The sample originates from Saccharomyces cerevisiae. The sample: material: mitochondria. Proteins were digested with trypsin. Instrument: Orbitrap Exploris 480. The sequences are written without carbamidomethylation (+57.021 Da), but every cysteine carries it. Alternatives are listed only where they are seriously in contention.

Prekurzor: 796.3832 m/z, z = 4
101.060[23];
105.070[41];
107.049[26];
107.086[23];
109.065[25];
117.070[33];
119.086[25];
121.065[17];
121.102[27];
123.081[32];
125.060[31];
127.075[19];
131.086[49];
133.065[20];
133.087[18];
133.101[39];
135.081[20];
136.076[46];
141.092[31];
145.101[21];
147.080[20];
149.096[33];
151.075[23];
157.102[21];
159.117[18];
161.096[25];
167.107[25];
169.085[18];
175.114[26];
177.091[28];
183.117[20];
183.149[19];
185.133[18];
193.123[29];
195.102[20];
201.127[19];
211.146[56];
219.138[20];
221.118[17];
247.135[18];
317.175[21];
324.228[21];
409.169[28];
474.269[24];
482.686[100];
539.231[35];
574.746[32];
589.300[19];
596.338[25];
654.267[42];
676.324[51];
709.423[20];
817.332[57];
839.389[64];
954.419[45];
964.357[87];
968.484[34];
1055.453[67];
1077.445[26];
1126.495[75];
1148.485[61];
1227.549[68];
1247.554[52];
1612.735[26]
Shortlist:
  DHCIQYM[+15.9949]IAVPLITGNLTATDYSDEVAR (98%)
Molecular formula: C137H216N36O47S2
Monoisotopic mass: 3181.5060 Da
Mass error: -0.7 ppm
Share of listed intensity explained: 51%
Backbone bonds with an ion: 15 of 27
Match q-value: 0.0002
Source protein: Probable 2-methylcitrate dehydratase (PDH1, Q12428)
Location: 376-403
Species: Saccharomyces cerevisiae
Residues the ladder does not order: D1-Q5, P11-I13, T14-L17, E25-R28
Identified fragments: b7++ 482.686; b7 964.357; y10 1126.495; y11 1227.549; y9 1055.453; y7 839.389; b9 1148.485; b6 817.332; b10 1247.554; y6 676.324; Y immonium 136.076; y8 954.419; b5 654.267; b8++ 539.231; y18++ 968.484; b9++ 574.746; b6++ 409.169; y15 1612.735; b8 1077.445; internal PLITGN 596.338; y4 474.269; internal PLI 324.228; y5 589.300